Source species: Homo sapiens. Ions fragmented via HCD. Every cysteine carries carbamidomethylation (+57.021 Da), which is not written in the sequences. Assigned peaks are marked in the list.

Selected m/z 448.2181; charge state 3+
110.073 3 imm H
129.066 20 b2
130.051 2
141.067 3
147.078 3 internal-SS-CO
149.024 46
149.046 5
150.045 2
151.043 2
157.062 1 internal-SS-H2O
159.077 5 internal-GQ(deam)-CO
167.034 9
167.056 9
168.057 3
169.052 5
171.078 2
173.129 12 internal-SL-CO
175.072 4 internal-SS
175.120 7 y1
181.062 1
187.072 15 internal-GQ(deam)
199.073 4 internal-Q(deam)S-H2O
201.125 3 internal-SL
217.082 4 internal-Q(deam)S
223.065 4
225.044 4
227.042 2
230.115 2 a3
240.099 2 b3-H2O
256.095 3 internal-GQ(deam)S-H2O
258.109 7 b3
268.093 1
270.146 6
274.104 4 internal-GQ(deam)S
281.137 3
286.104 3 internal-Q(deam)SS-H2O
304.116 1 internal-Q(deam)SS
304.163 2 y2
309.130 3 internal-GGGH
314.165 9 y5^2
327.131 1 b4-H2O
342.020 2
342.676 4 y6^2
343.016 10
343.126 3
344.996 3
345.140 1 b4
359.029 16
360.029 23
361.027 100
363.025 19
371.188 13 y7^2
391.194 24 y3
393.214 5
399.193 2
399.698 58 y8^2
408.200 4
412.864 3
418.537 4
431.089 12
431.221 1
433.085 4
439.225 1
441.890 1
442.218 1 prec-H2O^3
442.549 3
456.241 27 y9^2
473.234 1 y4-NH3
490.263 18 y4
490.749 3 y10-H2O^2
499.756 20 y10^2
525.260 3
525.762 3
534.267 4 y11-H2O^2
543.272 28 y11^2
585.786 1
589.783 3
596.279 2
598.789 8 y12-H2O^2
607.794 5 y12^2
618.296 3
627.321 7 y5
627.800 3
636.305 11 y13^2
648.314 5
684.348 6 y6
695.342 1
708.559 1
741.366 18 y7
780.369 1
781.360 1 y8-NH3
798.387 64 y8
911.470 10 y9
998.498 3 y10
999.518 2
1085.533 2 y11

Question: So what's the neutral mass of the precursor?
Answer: By the relation M = (m/z − 1.00728) × 3, M is 1341.632 Da.

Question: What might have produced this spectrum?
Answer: AGQ(deam)SSLGGGHVSER, very high, 99%

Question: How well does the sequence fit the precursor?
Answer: The mass error is +3.8 ppm, as the calculated m/z is 448.2164.

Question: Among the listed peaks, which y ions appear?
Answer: y1, y2, y3, y4, y5, y6, y7, y8, y9, y10, y11, y12 and y13.

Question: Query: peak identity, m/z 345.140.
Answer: At m/z 345.140 the ion is b4, which denotes the first 4 residues (AGQS), charge 1+.

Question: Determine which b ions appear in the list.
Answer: b2, b3 and b4.